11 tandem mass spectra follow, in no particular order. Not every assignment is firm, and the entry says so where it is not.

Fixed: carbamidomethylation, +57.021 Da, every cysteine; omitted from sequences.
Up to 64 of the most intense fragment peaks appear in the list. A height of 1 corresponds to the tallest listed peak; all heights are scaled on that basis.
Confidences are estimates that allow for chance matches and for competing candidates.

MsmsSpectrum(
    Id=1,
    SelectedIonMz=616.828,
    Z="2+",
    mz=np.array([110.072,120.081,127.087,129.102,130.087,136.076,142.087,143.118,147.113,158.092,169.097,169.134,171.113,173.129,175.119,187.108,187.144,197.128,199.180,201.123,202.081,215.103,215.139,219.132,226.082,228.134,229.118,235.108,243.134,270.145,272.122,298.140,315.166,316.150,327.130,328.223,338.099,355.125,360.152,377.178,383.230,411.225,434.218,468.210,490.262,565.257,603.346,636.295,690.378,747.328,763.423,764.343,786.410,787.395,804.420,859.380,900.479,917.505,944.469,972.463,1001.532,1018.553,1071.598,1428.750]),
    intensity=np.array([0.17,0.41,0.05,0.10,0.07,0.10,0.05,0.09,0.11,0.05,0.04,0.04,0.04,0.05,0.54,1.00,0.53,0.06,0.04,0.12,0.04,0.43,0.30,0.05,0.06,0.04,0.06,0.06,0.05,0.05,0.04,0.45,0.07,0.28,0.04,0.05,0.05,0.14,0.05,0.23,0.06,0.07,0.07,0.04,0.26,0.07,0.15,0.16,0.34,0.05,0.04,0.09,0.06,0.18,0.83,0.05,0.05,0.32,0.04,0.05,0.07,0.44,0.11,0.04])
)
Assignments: 175.119 is y1 +R, 377.178 is y3 +SD, 490.262 is y4 +I, 603.346 is y5 +L, 690.378 is y6 +S, 804.420 is y7 +N, 917.505 is y8 +L, 1018.553 is y9 +T, 215.103 is b2 +DV, 316.150 is b3 +T, 158.092 is y1-NH3, 360.152 is y3-NH3, 786.410 is y7-H2O, 787.395 is y7-NH3, 900.479 is y8-NH3, 1001.532 is y9-NH3, 298.140 is b3-H2O, 411.225 is b4-H2O, 187.108 is a2, 173.129 is int(VT-CO), 187.144 is int(TL-CO), 197.128 is int(TL-H2O), 201.123 is int(VT), 202.081 is int(NS), 215.139 is int(TL), 228.134 is int(LN), 315.166 is int(LNS)
Candidate: DVTLNSLISDR (very strong)
Cleavages seen: 8 of 10
Residues whose order the peaks leave open: D1-V2, S9-D10

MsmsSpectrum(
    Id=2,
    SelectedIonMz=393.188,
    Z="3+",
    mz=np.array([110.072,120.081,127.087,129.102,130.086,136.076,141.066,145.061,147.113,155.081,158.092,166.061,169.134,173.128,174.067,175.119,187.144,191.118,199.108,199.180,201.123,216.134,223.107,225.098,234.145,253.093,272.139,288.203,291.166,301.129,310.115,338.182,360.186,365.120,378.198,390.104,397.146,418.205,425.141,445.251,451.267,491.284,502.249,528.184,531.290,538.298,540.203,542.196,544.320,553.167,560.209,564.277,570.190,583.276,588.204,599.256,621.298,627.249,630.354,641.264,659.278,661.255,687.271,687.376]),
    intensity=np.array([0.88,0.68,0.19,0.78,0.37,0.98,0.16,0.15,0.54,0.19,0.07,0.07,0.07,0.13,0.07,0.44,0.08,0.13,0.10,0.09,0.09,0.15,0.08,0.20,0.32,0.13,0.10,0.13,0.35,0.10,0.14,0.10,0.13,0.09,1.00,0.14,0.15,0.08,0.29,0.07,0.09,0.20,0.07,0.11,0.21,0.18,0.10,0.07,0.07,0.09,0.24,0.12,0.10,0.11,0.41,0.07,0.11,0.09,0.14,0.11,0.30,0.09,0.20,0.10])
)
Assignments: 147.113 is y1 +K, 234.145 is y2 +S, 291.166 is y3 +G, 378.198 is y4 +S, 491.284 is y5 +I, 425.141 is b4, 588.204 is b5 +Y, 687.271 is b6 +V, 129.102 is y1-H2O, 130.086 is y1-NH3, 216.134 is y2-H2O, 360.186 is y4-H2O, 570.190 is b5-H2O, 145.061 is a2, 397.146 is a4, 560.209 is a5, 659.278 is a6, 173.128 is int(IS-CO), 201.123 is int(IS), 225.098 is int(DH-CO), 253.093 is int(DH), 301.129 is int(HY), 310.115 is int(GDH), 110.072 is H immonium, 136.076 is Y immonium
Candidate: DGDHYVISGSK (strong)
Cleavages seen: 7 of 10
Residues whose order the peaks leave open: D1-H4

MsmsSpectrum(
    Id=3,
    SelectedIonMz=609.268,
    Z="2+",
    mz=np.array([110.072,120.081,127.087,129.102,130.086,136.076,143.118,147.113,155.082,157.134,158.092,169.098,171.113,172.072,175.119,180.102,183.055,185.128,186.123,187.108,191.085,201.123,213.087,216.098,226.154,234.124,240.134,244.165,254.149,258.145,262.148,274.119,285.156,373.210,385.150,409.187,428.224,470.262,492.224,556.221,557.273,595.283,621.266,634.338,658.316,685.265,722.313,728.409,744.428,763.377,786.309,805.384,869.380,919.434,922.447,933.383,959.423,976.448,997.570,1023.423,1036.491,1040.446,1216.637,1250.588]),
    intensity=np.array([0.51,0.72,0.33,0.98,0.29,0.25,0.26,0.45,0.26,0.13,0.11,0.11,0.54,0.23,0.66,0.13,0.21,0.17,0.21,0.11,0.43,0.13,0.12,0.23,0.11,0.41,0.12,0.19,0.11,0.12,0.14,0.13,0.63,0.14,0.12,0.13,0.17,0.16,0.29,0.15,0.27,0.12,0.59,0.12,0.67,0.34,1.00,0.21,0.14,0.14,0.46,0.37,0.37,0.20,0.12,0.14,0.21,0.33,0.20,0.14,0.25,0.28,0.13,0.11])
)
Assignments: 175.119 is y1 +R, 262.148 is y2 +S, 409.187 is y3 +M[+15.9949], 556.221 is y4 +M[+15.9949], 685.265 is y5 +E, 786.309 is y6 +T, 933.383 is y7 +F, 171.113 is b2 +LG, 285.156 is b3 +N, 158.092 is y1-NH3, 492.224 is y4-CH4SO, 621.266 is y5-CH4SO, 722.313 is y6-CH4SO, 385.150 is y6-NH3(2+), 869.380 is y7-CH4SO, 1040.446 is y9-CH4SO, 143.118 is a2, 120.081 is F immonium
Candidate: LGNFTEM[+15.9949]M[+15.9949]SR (very strong)
Cleavages seen: 8 of 9
Residues whose order the peaks leave open: L1-G2

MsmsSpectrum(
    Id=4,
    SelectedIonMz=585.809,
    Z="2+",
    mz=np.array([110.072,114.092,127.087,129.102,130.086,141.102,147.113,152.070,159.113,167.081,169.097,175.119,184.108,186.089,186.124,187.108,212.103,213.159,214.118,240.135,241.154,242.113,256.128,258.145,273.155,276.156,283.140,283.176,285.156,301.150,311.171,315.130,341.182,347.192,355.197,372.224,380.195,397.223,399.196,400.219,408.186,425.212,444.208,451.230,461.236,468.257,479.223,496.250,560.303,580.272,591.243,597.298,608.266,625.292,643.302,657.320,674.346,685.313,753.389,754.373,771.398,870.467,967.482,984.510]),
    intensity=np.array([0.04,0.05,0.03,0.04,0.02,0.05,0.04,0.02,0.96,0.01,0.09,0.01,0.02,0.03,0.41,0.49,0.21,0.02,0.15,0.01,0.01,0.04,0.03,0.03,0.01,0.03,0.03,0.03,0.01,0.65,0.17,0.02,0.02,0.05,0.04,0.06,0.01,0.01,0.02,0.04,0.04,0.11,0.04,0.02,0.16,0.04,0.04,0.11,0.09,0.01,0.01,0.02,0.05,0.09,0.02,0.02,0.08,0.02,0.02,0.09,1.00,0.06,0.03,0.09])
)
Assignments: 147.113 is y1 +K, 276.156 is y2 +E, 347.192 is y3 +A, 461.236 is y4 +N, 560.303 is y5 +V, 674.346 is y6 +N, 771.398 is y7 +P, 870.467 is y8 +V, 984.510 is y9 +N, 187.108 is b2 +SV, 301.150 is b3 +N, 400.219 is b4 +V, 129.102 is y1-H2O, 130.086 is y1-NH3, 258.145 is y2-H2O, 444.208 is y4-NH3, 657.320 is y6-NH3, 753.389 is y7-H2O, 754.373 is y7-NH3, 967.482 is y9-NH3, 169.097 is b2-H2O, 283.140 is b3-H2O, 159.113 is a2, 273.155 is a3, 372.224 is a4, 184.108 is int(PN-CO), 186.089 is int(NA), 186.124 is int(VN-CO), 212.103 is int(PN), 214.118 is int(VN), 285.156 is int(VNA), 311.171 is int(NVP), 315.130 is int(NAE), 399.196 is int(NVNA), 425.212 is int(NVPN), 496.250 is int(PNVNA), 625.292 is int(PNVNAE)
Candidate: SVNVPNVNAEK (very strong)
Cleavages seen: 9 of 10
Residues whose order the peaks leave open: S1-V2

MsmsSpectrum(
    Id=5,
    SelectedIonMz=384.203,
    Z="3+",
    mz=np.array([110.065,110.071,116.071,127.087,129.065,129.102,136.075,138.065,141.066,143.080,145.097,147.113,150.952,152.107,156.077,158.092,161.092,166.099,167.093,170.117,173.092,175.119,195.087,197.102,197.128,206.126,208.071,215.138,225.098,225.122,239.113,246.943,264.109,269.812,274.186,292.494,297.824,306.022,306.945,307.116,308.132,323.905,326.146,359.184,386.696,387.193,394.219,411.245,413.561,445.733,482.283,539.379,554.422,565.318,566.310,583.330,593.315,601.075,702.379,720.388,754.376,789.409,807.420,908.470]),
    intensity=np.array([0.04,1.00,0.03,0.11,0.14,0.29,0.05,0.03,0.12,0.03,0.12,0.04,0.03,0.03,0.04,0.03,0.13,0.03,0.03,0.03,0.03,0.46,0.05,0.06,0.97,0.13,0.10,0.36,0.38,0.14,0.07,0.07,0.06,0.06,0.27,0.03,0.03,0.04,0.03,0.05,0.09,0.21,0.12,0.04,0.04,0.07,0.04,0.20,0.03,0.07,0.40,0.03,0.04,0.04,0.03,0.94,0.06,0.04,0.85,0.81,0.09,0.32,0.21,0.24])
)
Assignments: 175.119 is y1 +R, 274.186 is y2 +V, 411.245 is y3 +H, 206.126 is y3(2+), 482.283 is y4 +A, 583.330 is y5 +T, 720.388 is y6 +H, 807.420 is y7 +S, 269.812 is y7(3+), 908.470 is y8 +T, 158.092 is y1-NH3, 394.219 is y3-NH3, 565.318 is y5-H2O, 702.379 is y6-H2O, 789.409 is y7-H2O, 445.733 is y8-H2O(2+), 225.122 is b2-H2O, 215.138 is a2, 145.097 is int(TA-CO), 173.092 is int(TA), 197.102 is int(SH-CO), 225.098 is int(SH), 239.113 is int(HT), 308.132 is int(TSH-H2O), 326.146 is int(TSH), 110.071 is H immonium
Candidate: ELTSHTAHVR (very strong)
Cleavages seen: 8 of 9
Residues whose order the peaks leave open: E1-L2

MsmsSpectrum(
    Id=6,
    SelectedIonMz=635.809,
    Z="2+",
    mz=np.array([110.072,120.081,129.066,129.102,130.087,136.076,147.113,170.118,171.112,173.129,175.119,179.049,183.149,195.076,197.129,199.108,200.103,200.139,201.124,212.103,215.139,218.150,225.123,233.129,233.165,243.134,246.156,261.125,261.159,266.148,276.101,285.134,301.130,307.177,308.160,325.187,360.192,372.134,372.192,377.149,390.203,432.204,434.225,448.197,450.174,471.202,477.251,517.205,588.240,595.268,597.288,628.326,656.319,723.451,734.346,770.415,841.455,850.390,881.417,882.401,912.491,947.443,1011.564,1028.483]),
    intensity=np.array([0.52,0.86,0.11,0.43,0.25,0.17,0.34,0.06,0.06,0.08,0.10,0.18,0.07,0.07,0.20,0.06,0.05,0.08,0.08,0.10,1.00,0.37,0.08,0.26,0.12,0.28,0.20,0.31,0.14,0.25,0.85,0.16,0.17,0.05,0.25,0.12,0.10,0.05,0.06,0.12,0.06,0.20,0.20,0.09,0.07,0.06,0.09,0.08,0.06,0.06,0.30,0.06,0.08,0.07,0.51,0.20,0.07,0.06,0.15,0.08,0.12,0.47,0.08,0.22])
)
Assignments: 147.113 is y1 +K, 218.150 is y2 +A, 434.225 is y4 +SE, 597.288 is y5 +Y, 734.346 is y6 +H, 881.417 is y7 +F, 1028.483 is y8 +F, 243.134 is b2 +EI, 390.203 is b3 +F, 129.102 is y1-H2O, 130.087 is y1-NH3, 200.139 is y2-H2O, 201.124 is y2-NH3, 432.204 is y7-H2O(2+), 225.123 is b2-H2O, 372.192 is b3-H2O, 656.319 is b5-H2O, 215.139 is a2, 233.165 is int(IF-CO), 261.159 is int(IF), 285.134 is int(FH), 301.130 is int(HY), 448.197 is int(FHY), 517.205 is int(HYSE), 595.268 is int(FFHY), 110.072 is H immonium, 120.081 is F immonium, 136.076 is Y immonium
Candidate: EIFFHYSEAK (very strong)
Cleavages seen: 7 of 9
Residues whose order the peaks leave open: E1-I2, S7-E8

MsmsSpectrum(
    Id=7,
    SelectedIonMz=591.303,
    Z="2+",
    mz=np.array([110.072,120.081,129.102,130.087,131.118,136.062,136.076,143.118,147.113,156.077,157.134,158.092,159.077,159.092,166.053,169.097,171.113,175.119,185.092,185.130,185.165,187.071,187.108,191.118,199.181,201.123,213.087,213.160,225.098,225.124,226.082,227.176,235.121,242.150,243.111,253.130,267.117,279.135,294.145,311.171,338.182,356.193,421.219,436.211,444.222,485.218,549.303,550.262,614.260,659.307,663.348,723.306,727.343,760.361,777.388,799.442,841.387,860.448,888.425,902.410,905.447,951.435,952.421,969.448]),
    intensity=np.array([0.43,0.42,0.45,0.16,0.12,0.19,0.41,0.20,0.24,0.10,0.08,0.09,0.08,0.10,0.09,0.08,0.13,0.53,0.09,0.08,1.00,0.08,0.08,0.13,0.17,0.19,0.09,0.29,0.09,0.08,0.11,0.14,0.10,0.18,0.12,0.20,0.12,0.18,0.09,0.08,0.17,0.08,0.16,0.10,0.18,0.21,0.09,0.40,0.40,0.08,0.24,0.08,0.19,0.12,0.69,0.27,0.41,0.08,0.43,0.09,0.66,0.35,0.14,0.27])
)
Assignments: 175.119 is y1 +R, 338.182 is y2 +Y, 485.218 is y3 +M[+15.9949], 614.260 is y4 +E, 727.343 is y5 +I, 841.387 is y6 +N, 969.448 is y7 +Q, 213.160 is b2 +VL, 158.092 is y1-NH3, 421.219 is y3-CH4SO, 550.262 is y4-CH4SO, 663.348 is y5-CH4SO, 777.388 is y6-CH4SO, 905.447 is y7-CH4SO, 951.435 is y7-H2O, 952.421 is y7-NH3, 185.165 is a2, 356.193 is int(LQN), 136.076 is Y immonium
Candidate: VLQNIEM[+15.9949]YR (very strong)
Cleavages seen: 7 of 8
Residues whose order the peaks leave open: V1-L2

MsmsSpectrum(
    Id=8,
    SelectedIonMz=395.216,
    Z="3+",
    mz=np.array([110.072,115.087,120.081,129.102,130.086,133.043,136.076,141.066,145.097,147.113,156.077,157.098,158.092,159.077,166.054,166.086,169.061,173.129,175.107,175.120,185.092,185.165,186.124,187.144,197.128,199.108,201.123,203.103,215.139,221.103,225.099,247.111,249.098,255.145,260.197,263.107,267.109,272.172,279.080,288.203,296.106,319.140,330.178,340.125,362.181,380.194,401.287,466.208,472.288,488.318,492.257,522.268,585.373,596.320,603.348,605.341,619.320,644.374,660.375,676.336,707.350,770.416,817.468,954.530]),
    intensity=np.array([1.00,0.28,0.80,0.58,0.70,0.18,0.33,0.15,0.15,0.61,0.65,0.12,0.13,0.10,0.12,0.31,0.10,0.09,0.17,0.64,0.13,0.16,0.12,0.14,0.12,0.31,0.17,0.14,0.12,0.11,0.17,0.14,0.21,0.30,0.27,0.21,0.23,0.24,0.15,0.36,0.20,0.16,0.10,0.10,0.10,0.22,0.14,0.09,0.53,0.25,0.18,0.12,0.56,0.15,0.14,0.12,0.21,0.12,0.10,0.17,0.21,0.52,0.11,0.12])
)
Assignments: 147.113 is y1 +K, 260.197 is y2 +L, 817.468 is y7, 954.530 is y8 +H, 129.102 is y1-H2O, 130.086 is y1-NH3, 115.087 is a2, 340.125 is int(SHD), 110.072 is H immonium
Candidate: AASHDLTEVLK (very strong)
Cleavages seen: 4 of 10
Residues whose order the peaks leave open: A1-S3, D5-V9

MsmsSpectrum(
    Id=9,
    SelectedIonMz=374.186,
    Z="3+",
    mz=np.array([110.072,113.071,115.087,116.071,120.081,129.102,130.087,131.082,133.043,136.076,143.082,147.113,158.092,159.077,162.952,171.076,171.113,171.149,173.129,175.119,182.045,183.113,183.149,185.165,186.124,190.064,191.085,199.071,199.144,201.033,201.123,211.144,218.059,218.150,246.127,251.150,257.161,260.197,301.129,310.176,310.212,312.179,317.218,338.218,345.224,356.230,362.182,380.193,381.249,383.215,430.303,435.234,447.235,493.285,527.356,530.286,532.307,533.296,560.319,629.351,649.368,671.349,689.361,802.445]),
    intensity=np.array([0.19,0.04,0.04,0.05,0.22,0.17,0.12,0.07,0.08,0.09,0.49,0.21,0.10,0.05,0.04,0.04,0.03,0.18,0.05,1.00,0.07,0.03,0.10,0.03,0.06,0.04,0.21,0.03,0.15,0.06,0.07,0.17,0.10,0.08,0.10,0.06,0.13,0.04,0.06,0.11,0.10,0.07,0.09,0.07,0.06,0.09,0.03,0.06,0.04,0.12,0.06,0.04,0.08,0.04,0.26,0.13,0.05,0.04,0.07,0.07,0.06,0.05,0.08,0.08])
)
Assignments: 147.113 is y1 +K, 310.176 is y2 +Y, 447.235 is y3 +H, 560.319 is y4 +L, 689.361 is y5 +E, 802.445 is y6 +L, 159.077 is b2 +TG, 129.102 is y1-H2O, 130.087 is y1-NH3, 671.349 is y5-H2O, 131.082 is a2, 110.072 is H immonium, 133.043 is C(cam) immonium, 136.076 is Y immonium
Candidate: TGCLELHYK (very strong)
Cleavages seen: 7 of 8
Residues whose order the peaks leave open: T1-G2

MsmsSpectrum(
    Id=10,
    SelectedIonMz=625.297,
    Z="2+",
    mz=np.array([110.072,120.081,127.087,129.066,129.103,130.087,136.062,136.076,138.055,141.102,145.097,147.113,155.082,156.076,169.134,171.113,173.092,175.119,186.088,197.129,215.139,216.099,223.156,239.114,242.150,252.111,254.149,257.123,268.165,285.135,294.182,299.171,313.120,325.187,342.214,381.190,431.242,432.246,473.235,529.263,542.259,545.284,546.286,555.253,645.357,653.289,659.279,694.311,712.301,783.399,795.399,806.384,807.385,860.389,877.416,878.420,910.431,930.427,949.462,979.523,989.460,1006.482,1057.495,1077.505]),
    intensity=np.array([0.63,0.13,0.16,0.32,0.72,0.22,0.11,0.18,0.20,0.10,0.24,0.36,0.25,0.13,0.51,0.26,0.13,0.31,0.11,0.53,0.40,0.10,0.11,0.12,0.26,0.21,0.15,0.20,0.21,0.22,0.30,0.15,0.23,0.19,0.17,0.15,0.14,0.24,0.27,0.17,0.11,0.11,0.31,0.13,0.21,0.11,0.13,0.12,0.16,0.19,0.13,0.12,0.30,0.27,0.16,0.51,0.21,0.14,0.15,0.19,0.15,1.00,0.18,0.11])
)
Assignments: 175.119 is y1 +R, 659.279 is y5, 795.399 is y7-CH4SO, 910.431 is y8-CH4SO, 1057.495 is y9-CH4SO, 807.385 is b7-H2O, 120.081 is F immonium, 136.076 is Y immonium
Candidate: KFDSISM[+15.9949]YSR (weak)

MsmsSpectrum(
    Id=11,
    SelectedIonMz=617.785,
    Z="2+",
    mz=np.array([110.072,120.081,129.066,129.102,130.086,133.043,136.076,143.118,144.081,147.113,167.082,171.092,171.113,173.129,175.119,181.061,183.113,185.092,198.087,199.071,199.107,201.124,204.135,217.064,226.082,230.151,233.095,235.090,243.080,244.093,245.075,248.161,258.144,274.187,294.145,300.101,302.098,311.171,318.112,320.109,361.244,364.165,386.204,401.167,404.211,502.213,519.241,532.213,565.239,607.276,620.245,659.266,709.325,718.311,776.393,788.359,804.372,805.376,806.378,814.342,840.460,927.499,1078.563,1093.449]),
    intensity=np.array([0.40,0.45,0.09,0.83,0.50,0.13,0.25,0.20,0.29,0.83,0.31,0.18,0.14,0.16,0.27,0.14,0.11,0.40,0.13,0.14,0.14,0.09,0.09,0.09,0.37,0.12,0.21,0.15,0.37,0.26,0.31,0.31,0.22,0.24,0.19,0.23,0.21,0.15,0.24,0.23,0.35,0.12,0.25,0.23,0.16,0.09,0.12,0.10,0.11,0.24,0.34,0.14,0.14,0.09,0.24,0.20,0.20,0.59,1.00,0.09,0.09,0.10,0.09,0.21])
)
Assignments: 147.113 is y1 +K, 404.211 is y3 +EQ, 519.241 is y4 +D, 804.372 is y7 +PTS, 318.112 is b3 +EMG, 129.102 is y1-H2O, 130.086 is y1-NH3, 258.144 is y2-NH3, 386.204 is y3-H2O, 502.213 is y4-NH3, 243.080 is b2-H2O, 300.101 is b3-H2O, 233.095 is a2, 401.167 is int(PTSD)
Candidate: EMGLPTSDEQK (very strong)
Cleavages seen: 5 of 10
Residues whose order the peaks leave open: E1-G3, P5-S7, E9-Q10

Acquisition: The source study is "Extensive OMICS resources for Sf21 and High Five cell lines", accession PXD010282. Organisms in this study: Spodoptera frugiperda and Trichoplusia ni. The digestion used trypsin. Multiply charged fragments may be listed at their singly charged m/z, since the data were charge-deconvoluted.